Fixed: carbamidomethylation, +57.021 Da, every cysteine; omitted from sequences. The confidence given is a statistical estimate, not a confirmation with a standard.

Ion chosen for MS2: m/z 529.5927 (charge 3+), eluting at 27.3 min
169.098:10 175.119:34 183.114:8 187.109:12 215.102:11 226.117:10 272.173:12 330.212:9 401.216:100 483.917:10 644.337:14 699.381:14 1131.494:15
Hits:
* VDLKNEEDDKPER [0.99]
Modifications: none
Chemical formula: C65H107N19O27
Calculated monoisotopic mass: 1585.7584 Da
Mass error: -1.3 ppm
Bonds covered: 5 of 12
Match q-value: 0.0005
Protein: Uncharacterized protein (THAPSDRAFT_22483, B8C0M3)
What each peak is:
169.098 10 none
175.119 34 y1
183.114 8 none
187.109 12 a2
215.102 11 b2
226.117 10 none
272.173 12 none
330.212 9 none
401.216 100 y3
483.917 10 none
644.337 14 y5
699.381 14 none
1131.494 15 y9

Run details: The enzyme used for digestion was trypsin. Instrument = Q Exactive.